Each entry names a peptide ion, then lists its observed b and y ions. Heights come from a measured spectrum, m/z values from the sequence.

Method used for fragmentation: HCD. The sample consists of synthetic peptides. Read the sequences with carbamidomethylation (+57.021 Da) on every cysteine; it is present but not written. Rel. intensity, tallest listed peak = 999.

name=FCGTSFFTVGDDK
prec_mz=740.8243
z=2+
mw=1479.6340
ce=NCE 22
| Peak m/z | INTENSITY | annotation |
| --- | --- | --- |
| 147.113 | 30 | y1 |
| 262.140 | 120 | y2 |
| 308.106 | 889 | b2 |
| 365.128 | 110 | b3 |
| 377.167 | 40 | y3 |
| 434.188 | 370 | y4 |
| 466.175 | 150 | b4 |
| 533.257 | 130 | y5 |
| 553.208 | 50 | b5 |
| 634.304 | 210 | y6 |
| 667.290 | 340 | y12 2+ |
| 700.276 | 60 | b6 |
| 781.373 | 250 | y7 |
| 847.344 | 40 | b7 |
| 928.441 | 200 | y8 |
| 948.392 | 20 | b8 |
| 1015.473 | 310 | y9 |
| 1047.460 | 40 | b9 |
| 1116.521 | 120 | y10 |
| 1173.542 | 999 | y11 |
| 1219.509 | 30 | b11 |
| 1333.573 | 40 | y12 |
| 1334.536 | 30 | b12 |

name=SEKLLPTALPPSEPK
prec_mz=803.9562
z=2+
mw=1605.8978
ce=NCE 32
| Peak m/z | INTENSITY | annotation |
| --- | --- | --- |
| 147.113 | 40 | y1 |
| 217.082 | 40 | b2 |
| 244.166 | 140 | y2 |
| 345.177 | 130 | b3 |
| 458.261 | 539 | b4 |
| 460.240 | 20 | y4 |
| 557.293 | 60 | y5 |
| 571.345 | 310 | b5 |
| 654.346 | 999 | y6 |
| 668.398 | 10 | b6 |
| 695.919 | 30 | y13 2+ |
| 767.430 | 70 | y7 |
| 838.467 | 30 | y8 |
| 840.483 | 30 | b8 |
| 939.515 | 40 | y9 |
| 953.567 | 40 | b9 |
| 1036.567 | 829 | y10 |
| 1149.651 | 140 | y11 |
| 1262.735 | 50 | y12 |
| 1363.747 | 20 | b13 |

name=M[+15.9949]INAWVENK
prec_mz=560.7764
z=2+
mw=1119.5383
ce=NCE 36
| Peak m/z | INTENSITY | annotation |
| --- | --- | --- |
| 147.113 | 290 | y1 |
| 261.127 | 410 | b2 |
| 261.156 | 999 | y2 |
| 375.170 | 330 | b3 |
| 390.198 | 559 | y3 |
| 446.207 | 250 | b4 |
| 489.267 | 789 | y4 |
| 632.286 | 20 | b5 |
| 675.346 | 470 | y5 |
| 746.383 | 270 | y6 |
| 860.426 | 639 | y7 |
| 973.510 | 110 | y8 |

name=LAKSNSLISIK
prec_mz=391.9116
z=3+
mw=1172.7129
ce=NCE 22
| Peak m/z | INTENSITY | annotation |
| --- | --- | --- |
| 147.113 | 100 | y1 |
| 185.128 | 50 | b2 |
| 230.660 | 70 | y4 2+ |
| 260.197 | 60 | y2 |
| 287.202 | 20 | y5 2+ |
| 301.169 | 60 | b6 2+ |
| 330.718 | 10 | y6 2+ |
| 347.229 | 320 | y3 |
| 357.711 | 40 | b7 2+ |
| 400.255 | 10 | b4 |
| 460.313 | 819 | y4 |
| 495.303 | 240 | y9 2+ |
| 514.298 | 30 | b5 |
| 530.822 | 999 | y10 2+ |
| 573.397 | 110 | y5 |
| 601.330 | 350 | b6 |
| 660.429 | 30 | y6 |
| 714.414 | 120 | b7 |
| 774.472 | 10 | y7 |
| 861.504 | 100 | y8 |
| 914.531 | 10 | b9 |

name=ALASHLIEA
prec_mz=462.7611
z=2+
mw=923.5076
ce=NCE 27
| Peak m/z | INTENSITY | annotation |
| --- | --- | --- |
| 185.128 | 999 | b2 |
| 219.098 | 277 | y2 |
| 256.166 | 61 | b3 |
| 297.174 | 61 | b6 2+ |
| 332.182 | 31 | y3 |
| 353.716 | 31 | b7 2+ |
| 418.237 | 108 | b8 2+ |
| 427.243 | 61 | y8 2+ |
| 480.257 | 184 | b5 |
| 582.325 | 92 | y5 |
| 593.341 | 922 | b6 |
| 669.357 | 154 | y6 |
| 706.425 | 753 | b7 |
| 740.394 | 983 | y7 |
| 835.467 | 353 | b8 |
| 853.478 | 77 | y8 |

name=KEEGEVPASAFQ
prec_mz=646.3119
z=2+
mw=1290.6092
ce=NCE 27
| Peak m/z | INTENSITY | annotation |
| --- | --- | --- |
| 147.076 | 999 | y1 |
| 258.145 | 40 | b2 |
| 294.145 | 789 | y2 |
| 365.182 | 70 | y3 |
| 385.190 | 30 | b7 2+ |
| 387.187 | 40 | b3 |
| 420.709 | 20 | b8 2+ |
| 452.214 | 70 | y4 |
| 464.225 | 60 | b9 2+ |
| 499.743 | 50 | b10 2+ |
| 523.251 | 40 | y5 |
| 573.251 | 140 | b5 |
| 620.304 | 869 | y6 |
| 672.320 | 919 | b6 |
| 719.372 | 70 | y7 |
| 769.373 | 30 | b7 |
| 840.410 | 130 | b8 |
| 927.442 | 150 | b9 |
| 998.479 | 749 | b10 |
| 1145.547 | 509 | b11 |

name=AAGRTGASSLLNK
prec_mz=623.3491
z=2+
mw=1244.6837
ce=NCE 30
| Peak m/z | INTENSITY | annotation |
| --- | --- | --- |
| 143.081 | 30 | b2 |
| 147.113 | 390 | y1 |
| 261.156 | 739 | y2 |
| 331.198 | 380 | y6 2+ |
| 356.204 | 30 | b4 |
| 374.240 | 210 | y3 |
| 380.191 | 60 | b9 2+ |
| 436.733 | 100 | b10 2+ |
| 487.324 | 30 | y4 |
| 493.275 | 30 | b11 2+ |
| 550.296 | 20 | b12 2+ |
| 552.312 | 50 | y11 2+ |
| 574.356 | 20 | y5 |
| 585.310 | 60 | b7 |
| 672.342 | 70 | b8 |
| 759.374 | 290 | b9 |
| 789.446 | 30 | y8 |
| 872.458 | 839 | b10 |
| 890.494 | 60 | y9 |
| 985.543 | 999 | b11 |
| 1099.585 | 400 | b12 |